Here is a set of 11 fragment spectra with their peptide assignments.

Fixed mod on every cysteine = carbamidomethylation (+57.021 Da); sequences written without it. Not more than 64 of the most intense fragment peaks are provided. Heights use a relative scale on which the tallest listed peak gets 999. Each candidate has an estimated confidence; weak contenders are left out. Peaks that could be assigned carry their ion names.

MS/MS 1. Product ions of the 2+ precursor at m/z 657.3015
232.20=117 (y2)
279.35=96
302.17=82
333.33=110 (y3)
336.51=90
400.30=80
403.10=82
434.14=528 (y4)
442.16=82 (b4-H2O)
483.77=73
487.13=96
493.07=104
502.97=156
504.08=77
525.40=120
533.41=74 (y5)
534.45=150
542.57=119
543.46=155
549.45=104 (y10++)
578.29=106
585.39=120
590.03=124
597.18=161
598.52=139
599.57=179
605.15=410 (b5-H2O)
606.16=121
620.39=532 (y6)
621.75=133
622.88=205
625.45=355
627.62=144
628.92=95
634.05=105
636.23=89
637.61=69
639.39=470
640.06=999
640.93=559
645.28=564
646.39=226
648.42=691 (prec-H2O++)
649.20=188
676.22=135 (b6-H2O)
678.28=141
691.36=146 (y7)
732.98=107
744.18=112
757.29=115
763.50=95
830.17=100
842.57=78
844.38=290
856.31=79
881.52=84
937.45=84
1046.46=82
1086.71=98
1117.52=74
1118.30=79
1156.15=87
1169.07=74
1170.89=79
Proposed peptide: ESQDYASVTTGR
Reliability: very high
Other candidates: -

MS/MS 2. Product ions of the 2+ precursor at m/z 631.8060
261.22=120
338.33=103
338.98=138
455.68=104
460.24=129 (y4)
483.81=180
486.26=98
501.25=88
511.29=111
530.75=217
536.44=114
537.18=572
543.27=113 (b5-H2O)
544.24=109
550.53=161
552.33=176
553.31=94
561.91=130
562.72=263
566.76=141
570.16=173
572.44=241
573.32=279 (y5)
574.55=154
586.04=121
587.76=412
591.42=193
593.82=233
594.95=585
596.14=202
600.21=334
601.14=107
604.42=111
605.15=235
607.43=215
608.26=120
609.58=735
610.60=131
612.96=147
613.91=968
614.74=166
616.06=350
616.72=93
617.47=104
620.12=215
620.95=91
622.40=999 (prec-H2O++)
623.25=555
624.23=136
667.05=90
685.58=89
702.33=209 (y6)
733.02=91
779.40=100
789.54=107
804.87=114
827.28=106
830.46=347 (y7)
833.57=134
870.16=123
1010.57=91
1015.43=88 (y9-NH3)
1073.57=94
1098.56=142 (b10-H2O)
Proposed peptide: ETAMQELQNAK
Reliability: high
Other candidates: -

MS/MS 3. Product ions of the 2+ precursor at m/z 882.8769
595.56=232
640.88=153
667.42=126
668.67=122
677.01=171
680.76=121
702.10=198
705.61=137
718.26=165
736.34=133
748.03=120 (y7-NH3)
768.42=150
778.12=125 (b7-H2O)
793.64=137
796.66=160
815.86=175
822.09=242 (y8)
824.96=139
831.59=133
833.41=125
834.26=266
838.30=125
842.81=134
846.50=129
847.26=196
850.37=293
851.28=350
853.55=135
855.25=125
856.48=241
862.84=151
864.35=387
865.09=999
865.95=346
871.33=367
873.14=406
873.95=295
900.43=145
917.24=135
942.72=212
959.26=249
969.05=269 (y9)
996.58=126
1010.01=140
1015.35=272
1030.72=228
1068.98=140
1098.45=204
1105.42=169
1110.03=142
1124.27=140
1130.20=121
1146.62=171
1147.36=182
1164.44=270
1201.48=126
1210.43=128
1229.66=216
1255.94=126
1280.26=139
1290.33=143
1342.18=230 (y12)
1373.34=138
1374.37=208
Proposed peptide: M(ox)FGAEDEFGEAAIM(ox)SK
Reliability: high
Other candidates: -

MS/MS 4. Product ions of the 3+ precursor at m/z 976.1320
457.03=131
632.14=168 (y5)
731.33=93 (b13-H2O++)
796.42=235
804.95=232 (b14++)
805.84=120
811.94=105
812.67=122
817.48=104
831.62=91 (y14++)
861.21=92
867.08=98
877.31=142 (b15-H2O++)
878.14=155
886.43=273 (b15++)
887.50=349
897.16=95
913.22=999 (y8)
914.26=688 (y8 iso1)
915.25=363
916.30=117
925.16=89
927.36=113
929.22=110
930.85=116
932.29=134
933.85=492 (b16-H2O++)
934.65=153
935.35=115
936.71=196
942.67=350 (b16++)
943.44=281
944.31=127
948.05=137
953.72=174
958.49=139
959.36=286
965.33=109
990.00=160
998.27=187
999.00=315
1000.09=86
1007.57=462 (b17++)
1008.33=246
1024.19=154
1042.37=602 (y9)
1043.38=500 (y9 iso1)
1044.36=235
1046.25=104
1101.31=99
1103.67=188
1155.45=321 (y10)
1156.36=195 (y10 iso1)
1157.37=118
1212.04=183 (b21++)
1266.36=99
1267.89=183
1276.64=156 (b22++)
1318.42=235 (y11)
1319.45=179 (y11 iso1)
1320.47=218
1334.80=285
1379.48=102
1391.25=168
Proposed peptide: KAPTETQESYENTEYIEPLAQEDLK
Reliability: high
Other candidates: -

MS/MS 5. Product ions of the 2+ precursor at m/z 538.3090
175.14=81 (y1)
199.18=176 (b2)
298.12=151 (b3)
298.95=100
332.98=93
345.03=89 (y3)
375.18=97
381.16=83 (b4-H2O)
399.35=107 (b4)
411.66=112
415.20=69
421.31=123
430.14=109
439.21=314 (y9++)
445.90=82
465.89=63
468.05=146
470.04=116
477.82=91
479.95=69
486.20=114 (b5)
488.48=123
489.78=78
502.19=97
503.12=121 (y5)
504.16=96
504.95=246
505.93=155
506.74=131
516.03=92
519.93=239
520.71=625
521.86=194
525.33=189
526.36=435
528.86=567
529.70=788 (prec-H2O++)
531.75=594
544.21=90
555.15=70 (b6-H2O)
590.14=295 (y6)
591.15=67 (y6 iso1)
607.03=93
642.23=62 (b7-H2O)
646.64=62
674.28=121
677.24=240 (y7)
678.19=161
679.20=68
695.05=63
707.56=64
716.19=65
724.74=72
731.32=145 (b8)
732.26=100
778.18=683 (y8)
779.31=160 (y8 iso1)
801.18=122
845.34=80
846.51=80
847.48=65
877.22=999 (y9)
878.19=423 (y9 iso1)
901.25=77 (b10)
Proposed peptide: VVVTSSSAAVR
Reliability: very high
Other candidates: -

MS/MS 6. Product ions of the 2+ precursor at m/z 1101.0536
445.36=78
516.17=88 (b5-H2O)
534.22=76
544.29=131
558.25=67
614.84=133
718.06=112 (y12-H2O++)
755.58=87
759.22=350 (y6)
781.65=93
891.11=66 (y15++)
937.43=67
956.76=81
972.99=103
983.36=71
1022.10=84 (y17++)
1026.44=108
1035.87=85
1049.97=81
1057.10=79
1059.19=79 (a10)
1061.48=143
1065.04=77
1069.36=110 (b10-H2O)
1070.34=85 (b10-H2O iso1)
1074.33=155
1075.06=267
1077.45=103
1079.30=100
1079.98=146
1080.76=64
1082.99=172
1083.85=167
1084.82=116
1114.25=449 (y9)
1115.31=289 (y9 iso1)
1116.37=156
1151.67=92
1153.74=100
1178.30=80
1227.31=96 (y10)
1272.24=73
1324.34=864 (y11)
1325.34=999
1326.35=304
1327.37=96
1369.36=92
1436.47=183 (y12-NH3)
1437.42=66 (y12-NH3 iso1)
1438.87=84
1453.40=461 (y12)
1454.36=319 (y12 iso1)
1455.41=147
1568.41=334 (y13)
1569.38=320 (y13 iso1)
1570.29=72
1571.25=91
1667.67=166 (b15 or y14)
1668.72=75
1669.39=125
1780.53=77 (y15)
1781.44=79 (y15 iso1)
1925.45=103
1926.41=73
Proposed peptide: ASVYLVDEPLPEEPKEETR
Reliability: very high
Other candidates: -

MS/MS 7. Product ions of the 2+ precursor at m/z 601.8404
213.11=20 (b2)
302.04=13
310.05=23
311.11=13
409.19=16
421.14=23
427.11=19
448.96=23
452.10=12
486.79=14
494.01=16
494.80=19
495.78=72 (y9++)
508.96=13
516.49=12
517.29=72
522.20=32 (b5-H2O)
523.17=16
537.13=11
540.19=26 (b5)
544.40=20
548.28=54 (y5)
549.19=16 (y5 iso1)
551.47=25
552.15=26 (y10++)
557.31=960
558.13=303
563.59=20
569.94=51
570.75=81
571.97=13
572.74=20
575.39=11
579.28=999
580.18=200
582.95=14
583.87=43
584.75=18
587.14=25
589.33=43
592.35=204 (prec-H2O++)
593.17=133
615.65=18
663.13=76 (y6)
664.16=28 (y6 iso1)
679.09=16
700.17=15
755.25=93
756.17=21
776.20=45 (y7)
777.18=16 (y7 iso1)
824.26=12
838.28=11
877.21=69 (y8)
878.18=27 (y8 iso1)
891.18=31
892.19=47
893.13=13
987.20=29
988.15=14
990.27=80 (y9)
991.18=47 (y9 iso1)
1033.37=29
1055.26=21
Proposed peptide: VILTIDNTASR
Reliability: high
Other candidates: -

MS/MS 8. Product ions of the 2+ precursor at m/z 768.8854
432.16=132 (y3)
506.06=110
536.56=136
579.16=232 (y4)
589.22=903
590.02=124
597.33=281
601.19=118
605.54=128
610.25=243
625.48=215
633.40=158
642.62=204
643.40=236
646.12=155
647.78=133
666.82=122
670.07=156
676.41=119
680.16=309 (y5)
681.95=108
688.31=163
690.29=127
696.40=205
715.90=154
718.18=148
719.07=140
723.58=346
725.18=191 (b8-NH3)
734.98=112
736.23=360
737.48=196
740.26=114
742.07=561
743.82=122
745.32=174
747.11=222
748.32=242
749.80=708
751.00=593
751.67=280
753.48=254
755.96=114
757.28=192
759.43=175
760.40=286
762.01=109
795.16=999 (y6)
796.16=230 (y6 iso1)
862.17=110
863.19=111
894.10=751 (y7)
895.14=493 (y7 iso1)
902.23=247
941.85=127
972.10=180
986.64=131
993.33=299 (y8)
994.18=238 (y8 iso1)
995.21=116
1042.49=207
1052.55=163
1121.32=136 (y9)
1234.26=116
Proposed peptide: ASSVAQVVDTFQER
Reliability: very high
Other candidates: -

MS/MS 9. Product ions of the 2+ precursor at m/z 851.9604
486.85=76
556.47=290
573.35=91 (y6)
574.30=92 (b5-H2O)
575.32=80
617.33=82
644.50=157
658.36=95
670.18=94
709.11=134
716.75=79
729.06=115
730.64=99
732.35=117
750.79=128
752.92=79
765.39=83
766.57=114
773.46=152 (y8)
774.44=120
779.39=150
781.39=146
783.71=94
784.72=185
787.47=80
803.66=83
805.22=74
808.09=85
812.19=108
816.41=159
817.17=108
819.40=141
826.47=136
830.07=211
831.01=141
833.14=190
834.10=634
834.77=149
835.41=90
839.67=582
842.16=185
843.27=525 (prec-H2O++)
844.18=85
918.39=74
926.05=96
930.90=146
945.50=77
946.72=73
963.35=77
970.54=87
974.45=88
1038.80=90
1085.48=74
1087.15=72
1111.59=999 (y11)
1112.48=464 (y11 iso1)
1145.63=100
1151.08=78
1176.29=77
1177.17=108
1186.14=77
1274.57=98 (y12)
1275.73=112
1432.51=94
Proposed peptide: IEVSYPQLSIAGAAQR
Reliability: high
Other candidates: -

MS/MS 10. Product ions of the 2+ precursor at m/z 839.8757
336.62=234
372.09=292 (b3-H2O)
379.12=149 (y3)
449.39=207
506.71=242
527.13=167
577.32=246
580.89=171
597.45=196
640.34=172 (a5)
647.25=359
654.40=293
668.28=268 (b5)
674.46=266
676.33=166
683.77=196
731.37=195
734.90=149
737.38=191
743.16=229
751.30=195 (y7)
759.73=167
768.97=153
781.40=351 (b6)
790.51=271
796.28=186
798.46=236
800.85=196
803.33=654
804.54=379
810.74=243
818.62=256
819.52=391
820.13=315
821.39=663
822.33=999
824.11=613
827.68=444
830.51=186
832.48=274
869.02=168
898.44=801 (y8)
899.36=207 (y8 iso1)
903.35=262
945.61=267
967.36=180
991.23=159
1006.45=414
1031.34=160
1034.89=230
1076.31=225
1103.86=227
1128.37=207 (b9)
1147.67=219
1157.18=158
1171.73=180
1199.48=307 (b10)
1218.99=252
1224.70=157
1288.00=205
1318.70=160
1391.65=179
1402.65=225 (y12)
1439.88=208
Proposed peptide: EM(ox)IYDLFEAATGM(ox)R
Reliability: high
Other candidates: -

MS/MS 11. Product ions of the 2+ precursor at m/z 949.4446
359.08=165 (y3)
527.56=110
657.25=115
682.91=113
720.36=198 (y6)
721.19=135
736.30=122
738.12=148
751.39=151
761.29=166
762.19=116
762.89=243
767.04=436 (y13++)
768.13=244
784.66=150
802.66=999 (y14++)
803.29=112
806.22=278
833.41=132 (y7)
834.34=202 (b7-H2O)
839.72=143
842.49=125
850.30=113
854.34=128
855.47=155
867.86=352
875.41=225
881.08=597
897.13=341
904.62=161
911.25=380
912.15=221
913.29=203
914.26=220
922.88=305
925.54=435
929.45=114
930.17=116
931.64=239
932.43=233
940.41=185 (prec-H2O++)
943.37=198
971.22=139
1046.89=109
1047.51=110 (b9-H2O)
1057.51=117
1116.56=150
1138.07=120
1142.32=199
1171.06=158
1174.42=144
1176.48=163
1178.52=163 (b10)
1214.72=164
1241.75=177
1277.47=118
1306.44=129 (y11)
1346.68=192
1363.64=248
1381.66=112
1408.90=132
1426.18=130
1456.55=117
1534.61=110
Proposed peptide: FFAPEEMNVLETMPSR
Reliability: very high
Other candidates: -

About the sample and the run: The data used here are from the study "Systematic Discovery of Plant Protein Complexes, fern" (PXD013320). The sample was obtained from Ceratopteris richardii. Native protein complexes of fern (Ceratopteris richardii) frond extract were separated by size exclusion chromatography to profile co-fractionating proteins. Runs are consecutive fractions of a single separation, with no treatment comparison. Peptides were produced with trypsin as the protease. Source instrument: Orbitrap Fusion. MS2 resolution: low (0.5 m/z tolerance).